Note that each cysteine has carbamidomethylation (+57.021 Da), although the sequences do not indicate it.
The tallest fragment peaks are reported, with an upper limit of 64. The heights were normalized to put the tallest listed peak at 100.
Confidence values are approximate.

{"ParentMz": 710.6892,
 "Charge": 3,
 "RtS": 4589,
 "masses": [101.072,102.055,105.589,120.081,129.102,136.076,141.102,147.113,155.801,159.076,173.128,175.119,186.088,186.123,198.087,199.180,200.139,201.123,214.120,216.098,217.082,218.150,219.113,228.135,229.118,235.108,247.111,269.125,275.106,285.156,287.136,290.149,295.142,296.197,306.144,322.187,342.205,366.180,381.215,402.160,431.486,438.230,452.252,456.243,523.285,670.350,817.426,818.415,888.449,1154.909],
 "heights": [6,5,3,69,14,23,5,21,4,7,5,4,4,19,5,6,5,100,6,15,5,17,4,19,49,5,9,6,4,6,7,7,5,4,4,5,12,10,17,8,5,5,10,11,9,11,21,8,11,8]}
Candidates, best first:
1. DLLNVANTDASQAFFAAYAK (prob. 99%)
Explained intensity: 88% | Bond coverage: 11 of 19 | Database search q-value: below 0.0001 | Neutral mass: 2129.046 Da | Residues the ladder does not order: D1-L2, V5-Q12
Explained peaks: 201.123 (a2), 120.081 (imm F), 229.118 (b2), 136.076 (imm Y), 817.426 (y7), 147.113 (y1), 228.135 (internal LN), 186.123 (internal NV-CO), 218.150 (y2), 381.215 (y3), 216.098 (internal NT), 129.102 (y1-H2O), 342.205 (b3), 456.243 (b4), 888.449 (y8), 670.350 (y6), 452.252 (y4), 366.180 (internal AFF), 523.285 (y5), 402.160 (internal ANTD), 287.136 (internal ANT), 290.149 (internal FAA), 159.076 (internal AS), 214.120 (internal NV), 285.156 (internal NVA), 269.125 (internal ANT-H2O), 101.072 (imm Q), 438.230 (b4-H2O), 235.108 (internal AY), 200.139 (y2-H2O), 217.082 (internal TD), 295.142 (internal FF), 198.087 (internal NT-H2O), 219.113 (internal AF), 306.144 (internal AAY), 186.088 (internal AN)

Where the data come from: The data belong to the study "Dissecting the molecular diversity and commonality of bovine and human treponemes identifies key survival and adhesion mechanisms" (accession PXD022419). The sample: material: cell pellet. Peptides were produced with trypsin as the protease. MS/MS acquired on Q Exactive.